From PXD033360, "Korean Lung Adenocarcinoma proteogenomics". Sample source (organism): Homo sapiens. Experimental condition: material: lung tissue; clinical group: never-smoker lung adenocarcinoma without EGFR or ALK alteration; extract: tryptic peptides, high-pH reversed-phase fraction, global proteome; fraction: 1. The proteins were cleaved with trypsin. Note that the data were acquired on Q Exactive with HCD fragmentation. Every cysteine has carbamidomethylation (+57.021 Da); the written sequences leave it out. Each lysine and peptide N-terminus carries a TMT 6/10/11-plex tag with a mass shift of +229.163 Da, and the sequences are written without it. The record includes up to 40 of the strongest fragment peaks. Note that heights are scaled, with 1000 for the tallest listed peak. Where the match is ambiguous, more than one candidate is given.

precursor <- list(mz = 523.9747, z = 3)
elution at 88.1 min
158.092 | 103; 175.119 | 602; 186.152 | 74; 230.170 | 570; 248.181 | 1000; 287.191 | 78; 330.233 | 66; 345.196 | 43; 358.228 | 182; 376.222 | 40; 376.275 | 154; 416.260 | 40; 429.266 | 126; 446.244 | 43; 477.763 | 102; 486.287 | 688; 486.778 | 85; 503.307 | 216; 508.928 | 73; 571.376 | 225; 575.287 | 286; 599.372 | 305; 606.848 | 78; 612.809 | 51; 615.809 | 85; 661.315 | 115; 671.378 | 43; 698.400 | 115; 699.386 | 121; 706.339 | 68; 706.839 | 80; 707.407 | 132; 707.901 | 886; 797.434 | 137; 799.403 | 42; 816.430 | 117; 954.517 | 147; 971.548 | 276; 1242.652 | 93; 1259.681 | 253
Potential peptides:
1. GAAGLP(ox)GPKGDR	likely
Measured neutral mass: 1568.902 Da
Ion assignments: 158.09 y1-NH3, 175.12 y1, 230.17 tag ion, 287.19 b1, 330.23 a2, 358.23 b2, 429.27 b3, 477.76 y7-NH3++, 486.29 b4, 571.38 a5, 599.37 b5, 606.85 y10++, 698.40 b11++, 797.43 internal P(ox)GPKGD, 954.52 y7-NH3, 971.55 y7